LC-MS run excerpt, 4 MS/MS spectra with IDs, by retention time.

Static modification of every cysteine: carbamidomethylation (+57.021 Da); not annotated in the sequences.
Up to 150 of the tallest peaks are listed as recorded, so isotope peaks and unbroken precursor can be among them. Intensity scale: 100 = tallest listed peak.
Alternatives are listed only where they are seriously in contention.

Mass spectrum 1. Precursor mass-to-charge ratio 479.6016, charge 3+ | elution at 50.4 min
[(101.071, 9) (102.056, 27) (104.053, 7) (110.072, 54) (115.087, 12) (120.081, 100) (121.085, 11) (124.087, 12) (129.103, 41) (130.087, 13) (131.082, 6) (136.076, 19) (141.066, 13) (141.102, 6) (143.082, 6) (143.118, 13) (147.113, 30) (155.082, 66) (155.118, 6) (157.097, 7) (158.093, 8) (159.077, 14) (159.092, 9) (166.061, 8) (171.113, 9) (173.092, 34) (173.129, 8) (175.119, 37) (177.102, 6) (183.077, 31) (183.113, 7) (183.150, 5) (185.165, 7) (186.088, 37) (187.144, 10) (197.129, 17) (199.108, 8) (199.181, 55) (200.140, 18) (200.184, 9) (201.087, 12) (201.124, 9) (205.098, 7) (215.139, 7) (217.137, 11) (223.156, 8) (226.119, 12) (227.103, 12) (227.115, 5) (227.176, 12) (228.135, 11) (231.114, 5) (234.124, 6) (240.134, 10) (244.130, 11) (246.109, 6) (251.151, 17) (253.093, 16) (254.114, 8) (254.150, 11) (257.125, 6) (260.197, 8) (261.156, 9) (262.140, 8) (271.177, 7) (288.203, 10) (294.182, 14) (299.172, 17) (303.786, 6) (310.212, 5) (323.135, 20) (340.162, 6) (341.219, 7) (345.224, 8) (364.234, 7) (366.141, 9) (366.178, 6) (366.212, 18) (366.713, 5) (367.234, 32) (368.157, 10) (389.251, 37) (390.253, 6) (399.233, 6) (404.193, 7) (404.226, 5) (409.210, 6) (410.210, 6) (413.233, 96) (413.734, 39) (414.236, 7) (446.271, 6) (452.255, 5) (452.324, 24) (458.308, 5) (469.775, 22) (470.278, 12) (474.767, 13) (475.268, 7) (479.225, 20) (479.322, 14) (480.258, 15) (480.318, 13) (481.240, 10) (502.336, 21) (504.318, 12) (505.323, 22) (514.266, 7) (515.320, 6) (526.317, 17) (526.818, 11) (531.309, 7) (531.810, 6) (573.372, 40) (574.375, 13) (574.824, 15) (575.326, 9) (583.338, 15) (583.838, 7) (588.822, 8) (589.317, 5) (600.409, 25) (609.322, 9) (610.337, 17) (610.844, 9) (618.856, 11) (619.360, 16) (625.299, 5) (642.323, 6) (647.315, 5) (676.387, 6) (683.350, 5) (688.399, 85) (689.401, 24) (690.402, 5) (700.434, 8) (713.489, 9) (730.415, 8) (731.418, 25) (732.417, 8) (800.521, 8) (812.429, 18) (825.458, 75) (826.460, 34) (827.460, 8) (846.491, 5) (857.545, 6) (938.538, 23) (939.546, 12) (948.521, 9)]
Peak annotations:
  175.12 y_1
  288.20 y_2
  389.25 y_3
  502.34 y_4
  573.37 y_5
  688.40 y_6
  825.46 y_7
  413.23 y_7++
  938.54 y_8
  469.78 y_8++
  526.32 y_9++
  583.34 y_10++
  618.86 y_11++
  201.09 b_2
  158.09 y_1-NH3
  271.18 y_2-NH3
  404.23 y_7-H2O++
  574.82 y_10-NH3++
  610.34 y_11-NH3++
  183.08 b_2-H2O
  254.11 b_3-H2O
  368.16 b_4-H2O
  481.24 b_5-H2O
  102.06 a_1
  173.09 a_2
  244.13 a_3
  257.13 int AAN
  299.17 int ANL
  341.22 int NLL
  364.23 int LLH
  366.18 int LHD
  110.07 imm H
  390.25 y_3 isotope
  413.73 y_7++ isotope
  414.24 y_7++ 2nd isotope
  470.28 y_8++ isotope
  526.82 y_9++ isotope
  574.38 y_5 isotope
  575.33 y_10-NH3++ isotope
  583.84 y_10++ isotope
  610.84 y_11-NH3++ isotope
  619.36 y_11++ isotope
  689.40 y_6 isotope
  690.40 y_6 2nd isotope
  826.46 y_7 isotope
  827.46 y_7 2nd isotope
  939.55 y_8 isotope
Best hit: EAANLLHDALTIR - 99%
Mods: none
Precursor error: +3.2 ppm
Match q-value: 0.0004

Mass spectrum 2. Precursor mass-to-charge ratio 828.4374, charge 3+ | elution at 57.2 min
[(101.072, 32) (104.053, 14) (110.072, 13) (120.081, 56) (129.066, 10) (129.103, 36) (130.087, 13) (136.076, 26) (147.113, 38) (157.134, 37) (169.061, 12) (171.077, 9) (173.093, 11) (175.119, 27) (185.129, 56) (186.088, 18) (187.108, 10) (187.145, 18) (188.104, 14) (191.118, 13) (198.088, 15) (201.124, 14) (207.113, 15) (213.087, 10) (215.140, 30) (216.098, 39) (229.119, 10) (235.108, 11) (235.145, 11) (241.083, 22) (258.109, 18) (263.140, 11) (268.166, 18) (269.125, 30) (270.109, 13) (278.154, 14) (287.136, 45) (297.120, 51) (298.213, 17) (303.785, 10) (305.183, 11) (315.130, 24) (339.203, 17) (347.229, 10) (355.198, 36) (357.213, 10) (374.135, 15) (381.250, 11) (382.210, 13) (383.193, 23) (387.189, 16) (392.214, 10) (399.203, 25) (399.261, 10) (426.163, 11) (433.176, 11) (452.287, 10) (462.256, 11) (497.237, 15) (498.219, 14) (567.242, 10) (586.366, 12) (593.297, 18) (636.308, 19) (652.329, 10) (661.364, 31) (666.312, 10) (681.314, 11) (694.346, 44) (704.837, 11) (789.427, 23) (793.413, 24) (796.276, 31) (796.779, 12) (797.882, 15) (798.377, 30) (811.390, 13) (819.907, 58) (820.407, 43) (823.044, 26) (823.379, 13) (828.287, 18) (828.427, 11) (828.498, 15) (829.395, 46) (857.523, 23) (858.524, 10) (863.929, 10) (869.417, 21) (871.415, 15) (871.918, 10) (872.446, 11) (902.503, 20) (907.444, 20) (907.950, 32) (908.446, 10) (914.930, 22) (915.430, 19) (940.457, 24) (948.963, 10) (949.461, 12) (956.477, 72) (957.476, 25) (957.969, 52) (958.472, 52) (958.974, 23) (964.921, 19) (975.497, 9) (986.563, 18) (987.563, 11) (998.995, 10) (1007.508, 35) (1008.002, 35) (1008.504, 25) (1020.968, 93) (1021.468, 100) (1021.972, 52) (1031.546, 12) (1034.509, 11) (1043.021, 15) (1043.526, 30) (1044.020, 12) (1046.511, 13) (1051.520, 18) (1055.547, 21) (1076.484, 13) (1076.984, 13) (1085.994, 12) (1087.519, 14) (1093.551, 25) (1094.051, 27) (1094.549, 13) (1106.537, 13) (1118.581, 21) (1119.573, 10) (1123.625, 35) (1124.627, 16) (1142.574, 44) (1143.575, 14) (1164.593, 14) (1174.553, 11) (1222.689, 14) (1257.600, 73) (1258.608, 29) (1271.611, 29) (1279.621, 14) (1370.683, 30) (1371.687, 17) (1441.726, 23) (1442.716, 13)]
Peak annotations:
  175.12 y_1
  586.37 y_5
  857.52 y_8
  986.56 y_9
  1123.63 y_10
  1222.69 y_11
  863.93 y_15++
  907.44 y_16++
  957.97 y_17++
  1007.51 y_18++
  1043.02 y_19++
  1093.55 y_20++
  185.13 b_2
  298.21 b_3
  399.26 b_4
  948.96 y_17-H2O++
  999.00 y_18-NH3++
  1034.51 y_19-NH3++
  381.25 b_4-H2O
  452.29 b_5-H2O
  940.46 b_18-H2O++
  157.13 a_2
  101.07 imm Q
  110.07 imm H
  858.52 y_8 isotope
  907.95 y_16++ isotope
  908.45 y_16++ 2nd isotope
  949.46 y_17-H2O++ isotope
  958.47 y_17++ isotope
  958.97 y_17++ 2nd isotope
  987.56 y_9 isotope
  1008.00 y_18++ isotope
  1008.50 y_18++ 2nd isotope
  1043.53 y_19++ isotope
  1044.02 y_19++ 2nd isotope
  1094.05 y_20++ isotope
  1094.55 y_20++ 2nd isotope
  1124.63 y_10 isotope
Best hit: ALLTAVTSNTCEVHEGTLLQAVR - 99%
Mods: only the fixed ones
Precursor error: +2.2 ppm
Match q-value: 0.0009

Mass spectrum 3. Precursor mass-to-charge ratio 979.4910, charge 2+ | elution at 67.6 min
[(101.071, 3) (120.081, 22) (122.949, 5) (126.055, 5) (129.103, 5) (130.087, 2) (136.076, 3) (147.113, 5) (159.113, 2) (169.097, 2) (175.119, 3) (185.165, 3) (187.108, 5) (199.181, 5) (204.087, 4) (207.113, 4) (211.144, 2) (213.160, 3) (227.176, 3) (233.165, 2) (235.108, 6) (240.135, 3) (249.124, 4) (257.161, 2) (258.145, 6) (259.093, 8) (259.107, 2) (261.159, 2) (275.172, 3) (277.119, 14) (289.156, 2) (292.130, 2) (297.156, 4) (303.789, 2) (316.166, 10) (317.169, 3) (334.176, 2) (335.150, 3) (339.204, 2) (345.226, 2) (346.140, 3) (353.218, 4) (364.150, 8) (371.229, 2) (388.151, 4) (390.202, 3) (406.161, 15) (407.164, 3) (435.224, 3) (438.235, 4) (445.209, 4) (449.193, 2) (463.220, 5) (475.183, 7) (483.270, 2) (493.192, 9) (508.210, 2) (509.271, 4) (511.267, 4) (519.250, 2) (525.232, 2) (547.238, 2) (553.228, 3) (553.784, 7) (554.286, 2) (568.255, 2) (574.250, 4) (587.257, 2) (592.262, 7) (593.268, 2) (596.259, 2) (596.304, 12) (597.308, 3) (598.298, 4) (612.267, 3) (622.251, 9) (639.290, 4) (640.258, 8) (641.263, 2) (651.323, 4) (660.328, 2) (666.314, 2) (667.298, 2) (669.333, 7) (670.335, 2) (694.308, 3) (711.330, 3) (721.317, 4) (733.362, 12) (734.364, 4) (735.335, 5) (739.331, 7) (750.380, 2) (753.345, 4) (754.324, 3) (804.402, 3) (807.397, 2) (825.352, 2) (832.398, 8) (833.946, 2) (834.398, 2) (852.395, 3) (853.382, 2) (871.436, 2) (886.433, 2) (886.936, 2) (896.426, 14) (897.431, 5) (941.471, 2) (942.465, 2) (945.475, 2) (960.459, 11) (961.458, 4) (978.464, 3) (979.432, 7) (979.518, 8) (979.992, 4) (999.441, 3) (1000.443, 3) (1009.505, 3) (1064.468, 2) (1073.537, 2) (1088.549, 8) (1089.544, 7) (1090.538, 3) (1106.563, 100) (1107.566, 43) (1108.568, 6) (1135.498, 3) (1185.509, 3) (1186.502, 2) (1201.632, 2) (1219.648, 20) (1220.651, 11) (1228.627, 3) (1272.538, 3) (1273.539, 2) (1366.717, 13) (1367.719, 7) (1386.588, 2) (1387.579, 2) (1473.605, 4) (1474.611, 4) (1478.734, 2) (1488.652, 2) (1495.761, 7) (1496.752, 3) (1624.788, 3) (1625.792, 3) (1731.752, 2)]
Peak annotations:
  147.11 y_1
  275.17 y_2
  438.24 y_3
  509.27 y_4
  596.30 y_5
  733.36 y_6
  896.43 y_7
  1009.51 y_8
  1106.56 y_9
  553.78 y_9++
  1219.65 y_10
  1366.72 y_11
  1495.76 y_12
  1624.79 y_13
  886.43 y_14++
  187.11 b_2
  334.18 b_3
  463.22 b_4
  592.26 b_5
  739.33 b_6
  129.10 y_1-H2O
  130.09 y_1-NH3
  257.16 y_2-H2O
  258.15 y_2-NH3
  1088.55 y_9-H2O
  1201.63 y_10-H2O
  1478.73 y_12-NH3
  169.10 b_2-H2O
  316.17 b_3-H2O
  445.21 b_4-H2O
  574.25 b_5-H2O
  721.32 b_6-H2O
  834.40 b_7-H2O
  159.11 a_2
  435.22 a_4
  207.11 int SF-CO
  211.14 int LP
  233.17 int FL-CO
  235.11 int SF
  249.12 int FE-CO
  259.09 int EE
  259.11 int FE-H2O
  261.16 int FL
  277.12 int FE
  292.13 int YQ
  346.14 int SFE-H2O
  364.15 int SFE
  388.15 int FEE-H2O
  390.20 int EFL
  406.16 int FEE
  493.19 int SFEE
  511.27 int PIYH
  553.23 int FEEF
  598.30 int PIYHS
  669.33 int PIYHSA
  101.07 imm Q
  120.08 imm F
  136.08 imm Y
  317.17 b_3-H2O isotope
  407.16 int FEE isotope
  554.29 y_9++ isotope
  593.27 b_5 isotope
  597.31 y_5 isotope
  670.34 int PIYHSA isotope
  734.36 y_6 isotope
  886.94 y_14++ isotope
  897.43 y_7 isotope
  1089.54 y_9-H2O isotope
  1090.54 y_9-H2O 2nd isotope
  1107.57 y_9 isotope
  1108.57 y_9 2nd isotope
  1220.65 y_10 isotope
  1367.72 y_11 isotope
  1496.75 y_12 isotope
  1625.79 y_13 isotope
Best hit: VSFEEFLPIYHSAYQK - 99%
Mods: none
Precursor error: +2.7 ppm
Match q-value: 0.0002

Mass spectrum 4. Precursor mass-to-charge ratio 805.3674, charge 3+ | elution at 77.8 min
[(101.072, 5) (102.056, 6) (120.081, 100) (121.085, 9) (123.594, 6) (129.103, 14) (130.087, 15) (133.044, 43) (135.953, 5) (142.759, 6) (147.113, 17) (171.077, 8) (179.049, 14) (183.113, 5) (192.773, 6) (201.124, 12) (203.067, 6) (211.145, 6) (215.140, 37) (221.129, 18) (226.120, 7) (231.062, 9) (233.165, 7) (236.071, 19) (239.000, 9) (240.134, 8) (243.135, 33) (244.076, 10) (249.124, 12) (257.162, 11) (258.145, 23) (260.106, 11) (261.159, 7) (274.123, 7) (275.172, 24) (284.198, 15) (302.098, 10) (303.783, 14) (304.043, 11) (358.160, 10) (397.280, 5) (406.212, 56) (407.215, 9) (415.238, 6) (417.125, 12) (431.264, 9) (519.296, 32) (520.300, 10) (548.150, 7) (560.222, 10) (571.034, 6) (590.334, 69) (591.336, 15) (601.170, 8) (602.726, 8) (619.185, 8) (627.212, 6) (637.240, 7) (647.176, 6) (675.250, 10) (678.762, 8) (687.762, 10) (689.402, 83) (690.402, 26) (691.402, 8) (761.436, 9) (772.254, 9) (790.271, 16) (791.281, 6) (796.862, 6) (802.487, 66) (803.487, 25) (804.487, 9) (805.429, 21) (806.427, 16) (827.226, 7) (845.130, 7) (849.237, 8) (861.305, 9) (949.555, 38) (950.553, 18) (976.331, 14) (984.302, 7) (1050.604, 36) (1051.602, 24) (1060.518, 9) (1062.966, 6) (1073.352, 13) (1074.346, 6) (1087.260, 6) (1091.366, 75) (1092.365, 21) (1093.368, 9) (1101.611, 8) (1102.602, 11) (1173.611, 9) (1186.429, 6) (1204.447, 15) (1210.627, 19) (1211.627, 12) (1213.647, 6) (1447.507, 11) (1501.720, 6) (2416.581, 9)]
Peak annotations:
  147.11 y_1
  275.17 y_2
  406.21 y_3
  519.30 y_4
  590.33 y_5
  689.40 y_6
  802.49 y_7
  949.56 y_8
  1050.60 y_9
  1210.63 y_10
  243.14 b_2
  358.16 b_3
  560.22 b_5
  675.25 b_6
  790.27 b_7
  861.31 b_8
  976.33 b_9
  1091.37 b_10
  1204.45 b_11
  129.10 y_1-H2O
  130.09 y_1-NH3
  257.16 y_2-H2O
  258.15 y_2-NH3
  772.25 b_7-H2O
  1073.35 b_10-H2O
  1186.43 b_11-H2O
  1447.51 b_13-H2O
  215.14 a_2
  203.07 int DS
  221.13 int TF-CO
  231.06 int DD
  233.17 int FI-CO
  249.12 int TF
  260.11 int MQ
  261.16 int FI
  274.12 int LC
  284.20 int IVA
  302.10 int DDA
  397.28 int IVAL
  415.24 int VALM
  417.13 int DDDA
  431.26 int FIVA
  101.07 imm Q
  102.06 imm E
  120.08 imm F
  133.04 imm C(cam)
  121.09 imm F isotope
  407.22 y_3 isotope
  520.30 y_4 isotope
  591.34 y_5 isotope
  690.40 y_6 isotope
  691.40 y_6 2nd isotope
  791.28 b_7 isotope
  803.49 y_7 isotope
  804.49 y_7 2nd isotope
  950.55 y_8 isotope
  1051.60 y_9 isotope
  1092.37 b_10 isotope
  1093.37 b_10 2nd isotope
  1211.63 y_10 isotope
Best hit: LEDSDDDADDLCTFIVALMQK - 99%
Mods: only the fixed ones
Precursor error: +5.7 ppm
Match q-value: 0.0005

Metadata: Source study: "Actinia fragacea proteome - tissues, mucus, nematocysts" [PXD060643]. Sample from Actinia fragacea. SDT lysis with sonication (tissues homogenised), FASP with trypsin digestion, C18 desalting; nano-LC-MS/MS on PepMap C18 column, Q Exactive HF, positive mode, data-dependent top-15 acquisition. Experimental condition: extract: SDT buffer protein extract, trypsin digest. Digestion was done with trypsin. Fragment spectra were generated by HCD and measured on Q Exactive HF.